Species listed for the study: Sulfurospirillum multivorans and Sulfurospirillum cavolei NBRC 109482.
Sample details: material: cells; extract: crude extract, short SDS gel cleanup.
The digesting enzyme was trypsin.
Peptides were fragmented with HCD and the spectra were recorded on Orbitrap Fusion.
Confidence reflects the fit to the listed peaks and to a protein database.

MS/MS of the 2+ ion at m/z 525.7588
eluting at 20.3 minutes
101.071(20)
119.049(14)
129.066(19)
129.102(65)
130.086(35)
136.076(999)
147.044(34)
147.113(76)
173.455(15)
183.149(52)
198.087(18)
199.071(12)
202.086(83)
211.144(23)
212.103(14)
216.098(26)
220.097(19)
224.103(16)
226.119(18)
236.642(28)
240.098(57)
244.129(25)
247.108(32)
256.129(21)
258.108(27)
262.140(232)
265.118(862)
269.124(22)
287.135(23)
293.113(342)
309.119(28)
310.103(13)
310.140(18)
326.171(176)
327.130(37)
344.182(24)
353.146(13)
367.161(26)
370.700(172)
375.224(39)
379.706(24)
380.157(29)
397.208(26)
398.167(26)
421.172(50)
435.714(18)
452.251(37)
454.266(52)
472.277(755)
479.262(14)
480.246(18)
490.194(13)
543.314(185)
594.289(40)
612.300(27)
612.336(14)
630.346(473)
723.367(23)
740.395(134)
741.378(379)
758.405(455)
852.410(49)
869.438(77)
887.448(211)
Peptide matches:
- YEQSAPIDK [secure]
Chemical formula: C46H71N11O17
Calculated monoisotopic mass: 1049.5029 Da
Share of listed intensity explained: 90%
Bonds covered: 8 of 8
Order not shown by the fragments: none
Identified fragments: y1 = 147.113; y2 = 262.140; y3 = 375.224; y4 = 472.277; y4^2 = 236.642; y5 = 543.314; y6 = 630.346; y7 = 758.405; y7^2 = 379.706; y8 = 887.448; b2 = 293.113; b3 = 421.172; y1-H2O = 129.102; y1-NH3 = 130.086; y2-H2O = 244.129; y4-H2O = 454.266; y6-H2O = 612.336; y7-H2O = 740.395; y7-NH3 = 741.378; y7-H2O^2 = 370.700; y8-H2O = 869.438; y8-NH3^2 = 435.714; b4-H2O = 490.194; a2 = 265.118; int(PI-CO) = 183.149; int(QS-H2O) = 198.087; int(PI) = 211.144; int(QS) = 216.098; int(EQ-H2O) = 240.098; int(SAP) = 256.129; int(EQ) = 258.108; int(QSA-H2O) = 269.124; int(QSA) = 287.135; int(PID) = 326.171; int(APID) = 397.208; immonium Q = 101.071; immonium Y = 136.076